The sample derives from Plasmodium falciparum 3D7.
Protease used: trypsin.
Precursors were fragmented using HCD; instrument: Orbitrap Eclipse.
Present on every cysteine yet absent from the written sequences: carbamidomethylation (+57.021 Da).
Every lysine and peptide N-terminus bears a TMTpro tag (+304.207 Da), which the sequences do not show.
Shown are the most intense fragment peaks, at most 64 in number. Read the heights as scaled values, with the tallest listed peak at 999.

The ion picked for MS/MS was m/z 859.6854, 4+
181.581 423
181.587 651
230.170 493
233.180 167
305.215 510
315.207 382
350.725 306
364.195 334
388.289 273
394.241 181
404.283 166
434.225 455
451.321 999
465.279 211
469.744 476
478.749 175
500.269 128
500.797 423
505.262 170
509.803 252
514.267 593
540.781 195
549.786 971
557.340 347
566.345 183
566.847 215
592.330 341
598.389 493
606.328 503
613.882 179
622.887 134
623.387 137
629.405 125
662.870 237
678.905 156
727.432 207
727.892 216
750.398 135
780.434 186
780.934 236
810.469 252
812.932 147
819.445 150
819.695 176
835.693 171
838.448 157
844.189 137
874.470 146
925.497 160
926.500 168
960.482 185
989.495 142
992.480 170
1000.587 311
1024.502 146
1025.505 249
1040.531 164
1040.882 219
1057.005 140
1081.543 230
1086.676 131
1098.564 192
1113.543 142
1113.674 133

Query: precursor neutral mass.
M = (m/z − 1.00728) × 4 = 3434.712 Da.

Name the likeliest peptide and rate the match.
VRS(+79.97)ASAAAILEEDDSKDDM(+15.99)EFK
Conf.: 99%

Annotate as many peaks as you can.
451.32 is y1, 549.79 is b8++, 514.27 is b7++, 305.22 is whole tag, 606.33 is b9++, 598.39 is y2, 469.74 is b6-H2O++, 434.23 is b5-H2O++, 500.80 is b8-H3PO4++, 315.21 is b3-H3PO4++, 557.34 is b9-H3PO4++, 364.20 is b3++, 1000.59 is b8-H3PO4, 350.73 is b4-H3PO4++, 810.47 is y4-CH4SO, 662.87 is b10++, 1081.54 is b8-NH3, 465.28 is b7-H3PO4++, 727.43 is y3, 540.78 is b8-H2O++, 1098.56 is b8, 394.24 is b5-H3PO4++, 613.88 is b10-H3PO4++, 478.75 is b6++, 505.26 is b7-H2O++, 926.50 is y5-CH4SO 13C, 404.28 is b1, 925.50 is y5-CH4SO, 874.47 is y4, 989.50 is y5, 750.40 is internal DDSK, 1113.67 is b9-H3PO4, 629.41 is b3-H3PO4

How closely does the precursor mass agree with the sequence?
The theoretical value, m/z 859.6847, yields a relative error of +0.8 ppm.

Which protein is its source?
Rhoptry-associated protein 1 (PF3D7_1410400, Q8ILZ1), residues 102 to 123.

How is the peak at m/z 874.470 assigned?
Peak m/z 874.470 -> y4: the last 4 residues (MEFK), charge 1+.

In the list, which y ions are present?
y1, y2, y3, y4 and y5.